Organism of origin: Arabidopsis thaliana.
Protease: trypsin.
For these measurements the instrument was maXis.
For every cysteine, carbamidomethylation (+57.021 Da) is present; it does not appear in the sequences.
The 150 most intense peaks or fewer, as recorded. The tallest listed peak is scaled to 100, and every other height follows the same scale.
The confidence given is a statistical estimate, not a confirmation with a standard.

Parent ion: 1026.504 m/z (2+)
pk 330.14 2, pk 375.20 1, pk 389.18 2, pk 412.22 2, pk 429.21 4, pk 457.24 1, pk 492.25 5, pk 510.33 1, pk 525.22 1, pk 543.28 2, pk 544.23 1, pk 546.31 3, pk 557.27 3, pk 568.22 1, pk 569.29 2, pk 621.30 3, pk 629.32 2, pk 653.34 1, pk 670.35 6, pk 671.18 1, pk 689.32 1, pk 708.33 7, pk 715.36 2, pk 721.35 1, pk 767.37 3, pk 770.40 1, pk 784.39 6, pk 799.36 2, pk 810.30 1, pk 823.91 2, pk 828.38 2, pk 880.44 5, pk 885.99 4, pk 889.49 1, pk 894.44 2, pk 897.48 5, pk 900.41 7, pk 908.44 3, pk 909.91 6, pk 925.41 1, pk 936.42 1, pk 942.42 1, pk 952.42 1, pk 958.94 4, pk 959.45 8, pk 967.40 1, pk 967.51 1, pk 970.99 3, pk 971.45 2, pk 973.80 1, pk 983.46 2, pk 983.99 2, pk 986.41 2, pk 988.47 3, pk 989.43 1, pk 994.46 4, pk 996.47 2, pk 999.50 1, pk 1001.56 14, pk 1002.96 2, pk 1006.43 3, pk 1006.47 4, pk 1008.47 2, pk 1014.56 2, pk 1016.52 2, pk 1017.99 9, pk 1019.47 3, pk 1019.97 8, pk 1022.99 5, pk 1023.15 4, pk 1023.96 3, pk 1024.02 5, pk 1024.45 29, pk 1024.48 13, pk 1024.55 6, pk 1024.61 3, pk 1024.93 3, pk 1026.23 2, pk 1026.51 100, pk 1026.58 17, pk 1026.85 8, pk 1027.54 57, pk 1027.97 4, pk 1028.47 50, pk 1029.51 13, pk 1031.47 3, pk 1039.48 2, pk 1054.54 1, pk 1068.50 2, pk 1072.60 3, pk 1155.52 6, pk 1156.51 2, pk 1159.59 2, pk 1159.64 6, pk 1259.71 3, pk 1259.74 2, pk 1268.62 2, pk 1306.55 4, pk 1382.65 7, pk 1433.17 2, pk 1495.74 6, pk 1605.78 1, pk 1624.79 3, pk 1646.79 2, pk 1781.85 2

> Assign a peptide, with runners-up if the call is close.
SNQVQLNISSSSVSEGYPR [99%]

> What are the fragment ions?
492.25 is y4, 621.30 is y5, 708.33 is y6, 894.44 is y8, 1068.50 is y10, 1155.52 is y11, 1268.62 is y12, 1382.65 is y13, 1495.74 is y14, 330.14 is b3, 429.21 is b4, 557.27 is b5, 670.35 is b6, 784.39 is b7, 897.48 is b8, 1605.78 is y15-H2O, 653.34 is b6-NH3, 767.37 is b7-NH3, 880.44 is b8-NH3, 1017.99 is precursor-NH3^2, 1026.51 is precursor^2